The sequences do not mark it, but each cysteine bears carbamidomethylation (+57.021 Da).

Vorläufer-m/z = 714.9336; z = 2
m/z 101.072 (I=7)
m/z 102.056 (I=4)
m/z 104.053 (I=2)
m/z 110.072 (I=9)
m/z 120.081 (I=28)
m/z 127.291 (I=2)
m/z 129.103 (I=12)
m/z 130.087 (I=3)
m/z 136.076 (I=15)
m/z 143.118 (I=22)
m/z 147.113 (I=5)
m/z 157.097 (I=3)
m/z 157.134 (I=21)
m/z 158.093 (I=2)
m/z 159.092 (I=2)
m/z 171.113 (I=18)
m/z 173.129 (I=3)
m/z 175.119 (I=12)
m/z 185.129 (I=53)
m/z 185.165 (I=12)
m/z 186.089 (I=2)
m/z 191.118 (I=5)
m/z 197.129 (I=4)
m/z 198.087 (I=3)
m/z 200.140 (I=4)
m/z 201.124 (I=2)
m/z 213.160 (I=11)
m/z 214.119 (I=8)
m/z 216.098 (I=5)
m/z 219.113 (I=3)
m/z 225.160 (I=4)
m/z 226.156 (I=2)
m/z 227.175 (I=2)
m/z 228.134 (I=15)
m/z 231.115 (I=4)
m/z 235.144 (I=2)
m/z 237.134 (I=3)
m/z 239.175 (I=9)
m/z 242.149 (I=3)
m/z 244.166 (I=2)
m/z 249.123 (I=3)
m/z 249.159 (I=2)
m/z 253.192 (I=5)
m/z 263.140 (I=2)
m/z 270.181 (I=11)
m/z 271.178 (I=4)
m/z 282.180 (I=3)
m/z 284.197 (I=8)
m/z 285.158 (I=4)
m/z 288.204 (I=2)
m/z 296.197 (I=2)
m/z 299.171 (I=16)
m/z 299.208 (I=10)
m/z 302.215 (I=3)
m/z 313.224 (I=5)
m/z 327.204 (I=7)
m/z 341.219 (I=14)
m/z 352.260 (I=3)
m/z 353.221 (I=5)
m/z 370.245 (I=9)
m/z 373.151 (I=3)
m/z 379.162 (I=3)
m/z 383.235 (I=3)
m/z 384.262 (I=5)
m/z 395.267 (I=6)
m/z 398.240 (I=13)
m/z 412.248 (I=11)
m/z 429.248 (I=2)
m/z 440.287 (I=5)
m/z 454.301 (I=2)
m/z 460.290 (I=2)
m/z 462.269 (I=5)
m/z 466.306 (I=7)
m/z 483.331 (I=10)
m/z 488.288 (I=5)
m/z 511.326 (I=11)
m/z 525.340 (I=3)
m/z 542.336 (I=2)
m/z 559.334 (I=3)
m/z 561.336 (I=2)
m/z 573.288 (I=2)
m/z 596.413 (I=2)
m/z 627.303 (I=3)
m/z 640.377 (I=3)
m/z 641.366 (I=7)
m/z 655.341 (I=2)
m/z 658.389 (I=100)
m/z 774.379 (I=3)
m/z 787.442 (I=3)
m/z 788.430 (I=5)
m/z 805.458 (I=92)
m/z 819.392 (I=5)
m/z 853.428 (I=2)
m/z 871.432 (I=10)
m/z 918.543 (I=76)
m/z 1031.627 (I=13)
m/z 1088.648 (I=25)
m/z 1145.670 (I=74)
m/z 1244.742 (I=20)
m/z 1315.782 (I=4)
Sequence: IAVGGLLFPVSSLR
Assignment confidence: 0.99
Chemical formula: C67H113N17O17
Theoretical neutral mass: 1427.8500 Da
Mass error: +1.8 ppm
Bond coverage: 12 of 13
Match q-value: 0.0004
Observed mass: 1427.853 Da
Annotated peaks: 658.389 y6, 805.458 y7, 918.543 y8, 1145.670 y11, 185.129 b2, 120.081 immonium F, 1088.648 y10, 143.118 int. AV-CO, 157.134 a2, 1244.742 y12, 171.113 int. AV, 228.134 int. AVG, 341.219 b4, 398.240 b5, 1031.627 y9, 129.103 int. VG-CO, 175.119 y1, 511.326 b6, 483.331 a6, 370.245 a5, 284.197 b3, 214.119 int. VGG, 327.204 int. VGGL, 641.366 y6-NH3, 462.269 y4, 313.224 a4, 788.430 y7-NH3, 285.158 int. AVGG, 271.178 y2-NH3, 1315.782 y13, 197.129 int. PV, 787.442 y7-H2O, 157.097 int. VG, 640.377 y6-H2O, 173.129 int. SL-CO, 561.336 y5, 201.124 int. SL, 158.093 y1-NH3, 227.175 int. LL, 288.204 y2

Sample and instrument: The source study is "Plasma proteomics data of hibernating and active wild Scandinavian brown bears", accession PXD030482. The sample derives from Ursus arctos arctos. Recorded for this sample: material: blood plasma (EDTA); extract: 50K MWCO filter permeate. Protein digestion was performed with trypsin. The fragmentation method was HCD, and the measurements were made on Q Exactive HF.